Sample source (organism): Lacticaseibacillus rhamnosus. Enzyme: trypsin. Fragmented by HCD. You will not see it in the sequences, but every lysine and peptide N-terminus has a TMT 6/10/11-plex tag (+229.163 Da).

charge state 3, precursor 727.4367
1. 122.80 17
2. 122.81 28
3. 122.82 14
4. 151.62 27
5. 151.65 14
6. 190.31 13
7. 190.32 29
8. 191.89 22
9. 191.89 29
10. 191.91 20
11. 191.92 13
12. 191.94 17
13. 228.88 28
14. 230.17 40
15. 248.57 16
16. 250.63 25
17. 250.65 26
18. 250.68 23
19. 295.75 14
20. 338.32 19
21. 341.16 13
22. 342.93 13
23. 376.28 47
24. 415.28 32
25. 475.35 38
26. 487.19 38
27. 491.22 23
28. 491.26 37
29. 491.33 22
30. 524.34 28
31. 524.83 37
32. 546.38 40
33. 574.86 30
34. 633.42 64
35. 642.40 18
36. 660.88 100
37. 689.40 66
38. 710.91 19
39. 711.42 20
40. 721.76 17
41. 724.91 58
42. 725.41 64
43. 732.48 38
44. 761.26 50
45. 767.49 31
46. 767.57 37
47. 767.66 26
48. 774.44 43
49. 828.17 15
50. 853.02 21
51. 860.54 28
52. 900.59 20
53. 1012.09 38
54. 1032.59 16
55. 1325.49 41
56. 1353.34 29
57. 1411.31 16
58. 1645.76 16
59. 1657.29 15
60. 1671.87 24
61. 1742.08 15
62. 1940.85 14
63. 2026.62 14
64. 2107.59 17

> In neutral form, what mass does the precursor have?
Subtract 1.00728 from the m/z and multiply the result by 3: 2179.288 Da.

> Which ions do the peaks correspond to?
[(376.28, "y1"), (475.35, "y2"), (546.38, "y3"), (633.42, "y4"), (732.48, "y5"), (860.54, "y7"), (1032.59, "y9"), (415.28, "b3^2"), (900.59, "b4"), (524.34, "b5^2"), (574.86, "b6^2"), (660.88, "b8^2"), (689.40, "b9^2"), (724.91, "b10^2"), (774.44, "b11^2"), (721.76, "precursor-17^3"), (230.17, "tag ion"), (725.41, "b10^2+i")]

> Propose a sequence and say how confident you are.
KIEAFTGDGAVSAVK
Estimated confidence: 0.99